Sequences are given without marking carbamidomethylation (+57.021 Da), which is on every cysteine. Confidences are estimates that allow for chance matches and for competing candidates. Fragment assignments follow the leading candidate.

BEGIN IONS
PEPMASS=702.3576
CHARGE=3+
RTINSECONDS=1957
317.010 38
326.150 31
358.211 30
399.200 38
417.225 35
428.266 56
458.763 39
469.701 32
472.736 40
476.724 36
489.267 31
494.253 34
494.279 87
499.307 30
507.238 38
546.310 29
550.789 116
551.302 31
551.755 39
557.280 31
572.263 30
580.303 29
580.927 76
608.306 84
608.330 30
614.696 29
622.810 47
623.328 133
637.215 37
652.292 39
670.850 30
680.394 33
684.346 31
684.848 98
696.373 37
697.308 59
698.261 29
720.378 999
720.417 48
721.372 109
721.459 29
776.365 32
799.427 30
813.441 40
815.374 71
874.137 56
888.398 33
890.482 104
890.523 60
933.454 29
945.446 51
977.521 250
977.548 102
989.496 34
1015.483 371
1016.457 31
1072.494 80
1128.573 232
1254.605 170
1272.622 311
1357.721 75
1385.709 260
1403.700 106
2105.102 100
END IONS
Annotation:
| m/z | ion |
|---|---|
| 399.20 | b(7)-H2O++ |
| 428.27 | b(4) |
| 489.27 | y(9)++ |
| 494.28 | y(4) |
| 608.31 | b(11)++ |
| 623.33 | y(5) |
| 684.35 | b(13)-H2O++ |
| 684.85 | b(13)-NH3++ |
| 720.38 | y(6) |
| 890.48 | y(8) |
| 977.52 | y(9) |
| 1015.48 | b(9) |
| 1128.57 | b(10) |
| 1254.61 | b(12)-H2O |
| 1272.62 | b(12) |
| 1357.72 | a(13) |
| 1385.71 | b(13) |
Top hit: KGNKEEEEAISGIPEGYVR
Confidence: 0.90
Modifications: none | Monoisotopic mass: 2104.0437 Da | Explained intensity: 60% | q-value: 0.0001 | Neutral mass: 2104.051 Da | Order not shown by the fragments: K1-K4, E5-A9, G16-R19

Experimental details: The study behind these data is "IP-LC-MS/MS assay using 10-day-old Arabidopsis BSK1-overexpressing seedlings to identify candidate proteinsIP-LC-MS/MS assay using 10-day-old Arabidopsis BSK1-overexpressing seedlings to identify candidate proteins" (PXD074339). The material is from Arabidopsis thaliana. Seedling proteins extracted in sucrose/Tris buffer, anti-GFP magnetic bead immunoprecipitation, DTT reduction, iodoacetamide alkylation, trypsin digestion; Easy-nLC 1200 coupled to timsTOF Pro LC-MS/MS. Sample details: material: seedlings; time: 10 days; extract: anti-GFP immunoprecipitation. Protease used: trypsin. Fragmentation was carried out by CID, with timsTOF Pro as the instrument.